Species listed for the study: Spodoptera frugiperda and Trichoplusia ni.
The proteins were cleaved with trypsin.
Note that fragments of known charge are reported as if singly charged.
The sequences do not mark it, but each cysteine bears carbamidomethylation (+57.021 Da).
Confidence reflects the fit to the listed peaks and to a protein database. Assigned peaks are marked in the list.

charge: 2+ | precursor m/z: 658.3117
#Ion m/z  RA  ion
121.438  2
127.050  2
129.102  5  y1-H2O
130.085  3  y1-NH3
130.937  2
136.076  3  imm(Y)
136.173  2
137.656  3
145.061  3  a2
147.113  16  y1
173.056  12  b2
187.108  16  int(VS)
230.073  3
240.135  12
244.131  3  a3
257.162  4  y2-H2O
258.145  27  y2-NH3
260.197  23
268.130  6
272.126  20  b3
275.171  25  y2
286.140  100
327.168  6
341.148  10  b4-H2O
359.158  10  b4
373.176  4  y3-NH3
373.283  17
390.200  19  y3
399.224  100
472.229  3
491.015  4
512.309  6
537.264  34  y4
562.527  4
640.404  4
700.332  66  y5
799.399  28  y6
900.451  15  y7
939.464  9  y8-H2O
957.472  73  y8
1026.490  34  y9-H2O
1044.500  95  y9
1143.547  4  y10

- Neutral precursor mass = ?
  1314.609 Da, calculated as (m/z − 1.00728) × 2.

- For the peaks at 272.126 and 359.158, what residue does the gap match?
  The interval measures 87.032 and matches serine (S), residue mass 87.032.

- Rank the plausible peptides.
  GDVSGTVYFDQK (high)

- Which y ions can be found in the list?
  y1, y2, y3, y4, y5, y6, y7, y8, y9 and y10.

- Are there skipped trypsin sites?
  None were missed.